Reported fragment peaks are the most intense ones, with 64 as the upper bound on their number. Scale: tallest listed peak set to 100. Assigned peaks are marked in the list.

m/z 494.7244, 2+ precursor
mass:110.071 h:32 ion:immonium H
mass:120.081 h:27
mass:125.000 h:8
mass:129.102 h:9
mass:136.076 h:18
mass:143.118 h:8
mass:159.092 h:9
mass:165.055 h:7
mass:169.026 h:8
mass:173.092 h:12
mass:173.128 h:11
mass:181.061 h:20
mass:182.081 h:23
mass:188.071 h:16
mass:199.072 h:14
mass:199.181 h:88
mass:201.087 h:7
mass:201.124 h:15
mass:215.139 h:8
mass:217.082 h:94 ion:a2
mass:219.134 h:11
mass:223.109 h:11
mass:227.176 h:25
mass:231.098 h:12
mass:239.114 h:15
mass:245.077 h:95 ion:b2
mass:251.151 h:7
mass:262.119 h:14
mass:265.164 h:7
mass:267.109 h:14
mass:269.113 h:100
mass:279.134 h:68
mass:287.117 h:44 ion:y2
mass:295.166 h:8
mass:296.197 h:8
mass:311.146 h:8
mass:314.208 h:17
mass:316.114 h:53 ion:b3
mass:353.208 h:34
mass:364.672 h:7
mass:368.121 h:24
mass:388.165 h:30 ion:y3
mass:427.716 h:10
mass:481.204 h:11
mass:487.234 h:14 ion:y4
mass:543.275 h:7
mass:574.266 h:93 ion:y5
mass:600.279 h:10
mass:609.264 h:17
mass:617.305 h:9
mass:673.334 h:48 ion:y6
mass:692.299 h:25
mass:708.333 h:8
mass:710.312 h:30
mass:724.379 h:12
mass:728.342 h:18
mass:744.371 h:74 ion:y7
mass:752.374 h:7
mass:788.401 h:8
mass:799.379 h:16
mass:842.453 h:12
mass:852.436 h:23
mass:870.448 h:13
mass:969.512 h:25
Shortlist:
  DEAVSVTHM 99%
Modifications: none
Formula: C40H65N11O16S
Calculated mass: 987.4331 Da
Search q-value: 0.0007
Residues the ladder does not order: D1-E2, H8-M9

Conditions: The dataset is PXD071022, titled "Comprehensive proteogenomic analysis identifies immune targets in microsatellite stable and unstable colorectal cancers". Sample: Homo sapiens. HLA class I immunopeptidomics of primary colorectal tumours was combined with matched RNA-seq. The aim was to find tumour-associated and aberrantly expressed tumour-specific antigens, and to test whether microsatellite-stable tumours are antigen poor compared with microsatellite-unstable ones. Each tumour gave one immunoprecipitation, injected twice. Recorded for this sample: material: primary tumor tissue (large intestine); clinical group: colorectal adenocarcinoma; extract: HLA class I peptides (W6/32 immunoprecipitation). The analysis was done without digesting the sample with a protease. Spectra from Orbitrap Ascend.